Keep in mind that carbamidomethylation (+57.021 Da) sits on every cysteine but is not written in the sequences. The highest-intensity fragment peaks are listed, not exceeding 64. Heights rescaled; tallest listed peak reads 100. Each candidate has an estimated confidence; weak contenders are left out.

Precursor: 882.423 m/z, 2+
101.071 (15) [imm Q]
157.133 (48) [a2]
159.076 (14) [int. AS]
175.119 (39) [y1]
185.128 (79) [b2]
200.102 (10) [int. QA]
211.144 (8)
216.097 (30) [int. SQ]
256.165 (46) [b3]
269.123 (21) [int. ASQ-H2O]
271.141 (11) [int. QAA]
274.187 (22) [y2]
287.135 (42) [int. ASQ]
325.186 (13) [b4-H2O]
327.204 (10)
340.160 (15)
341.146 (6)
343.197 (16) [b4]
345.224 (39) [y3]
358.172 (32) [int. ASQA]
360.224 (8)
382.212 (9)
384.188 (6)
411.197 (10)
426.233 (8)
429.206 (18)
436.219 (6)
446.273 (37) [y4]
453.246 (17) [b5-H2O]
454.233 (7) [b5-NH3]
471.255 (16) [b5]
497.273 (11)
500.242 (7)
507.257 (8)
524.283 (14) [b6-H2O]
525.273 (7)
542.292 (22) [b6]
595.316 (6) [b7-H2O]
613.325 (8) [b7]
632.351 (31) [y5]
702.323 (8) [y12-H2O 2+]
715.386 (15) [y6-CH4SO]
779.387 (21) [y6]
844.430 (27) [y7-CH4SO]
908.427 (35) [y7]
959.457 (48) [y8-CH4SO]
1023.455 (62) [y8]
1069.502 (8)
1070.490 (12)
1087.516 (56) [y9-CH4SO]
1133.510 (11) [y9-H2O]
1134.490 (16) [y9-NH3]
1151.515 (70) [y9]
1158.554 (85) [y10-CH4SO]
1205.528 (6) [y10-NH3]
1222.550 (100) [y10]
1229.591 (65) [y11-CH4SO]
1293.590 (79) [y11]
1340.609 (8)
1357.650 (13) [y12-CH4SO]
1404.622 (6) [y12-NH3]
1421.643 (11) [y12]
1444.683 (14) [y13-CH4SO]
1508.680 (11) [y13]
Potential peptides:
1. ALASQAAQDEM[Oxidation]WTAVR 0.99
Molecular formula: C74H118N22O26S | Theoretical neutral mass: 1762.8308 Da | Share of listed intensity explained: 89% | Bond coverage: 14 of 15 | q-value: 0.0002 | Neutral mass: 1762.831 Da | Order not shown by the fragments: A1-L2

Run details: The sample: run type: standard; material: synthetic tryptic peptide pool. Fragmentation was carried out by HCD, with Orbitrap Fusion ETD as the instrument. No biological sample was used; the peptides were synthesised.